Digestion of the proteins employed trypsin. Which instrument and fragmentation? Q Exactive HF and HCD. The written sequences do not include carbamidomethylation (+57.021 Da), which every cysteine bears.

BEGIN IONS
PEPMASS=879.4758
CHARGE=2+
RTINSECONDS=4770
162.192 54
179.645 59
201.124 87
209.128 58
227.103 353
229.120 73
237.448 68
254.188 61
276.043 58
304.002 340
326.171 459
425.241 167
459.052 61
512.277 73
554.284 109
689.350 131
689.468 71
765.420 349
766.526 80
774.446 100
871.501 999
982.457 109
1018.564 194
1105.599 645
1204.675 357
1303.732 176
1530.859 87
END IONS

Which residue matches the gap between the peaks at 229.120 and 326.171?
Spacing 97.051 -> proline (P), residue mass 97.053.

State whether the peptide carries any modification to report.
Nope.

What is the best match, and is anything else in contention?
VEPEVVSFPGQTVTLR - confident

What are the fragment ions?
| m/z | ion |
|---|---|
| 871.50 | y8 |
| 1105.60 | y10 |
| 326.17 | b3 |
| 1204.68 | y11 |
| 227.10 | internal EP |
| 765.42 | y14 2+ |
| 1018.56 | y9 |
| 1303.73 | y12 |
| 425.24 | internal PEVV |
| 554.28 | b5 |
| 774.45 | y7 |
| 201.12 | a2 |
| 229.12 | b2 |

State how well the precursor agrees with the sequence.
The error is +0.6 ppm, given a calculated m/z of 879.4753.

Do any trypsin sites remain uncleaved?
No missed cleavages.

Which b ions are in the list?
b2, b3 and b5.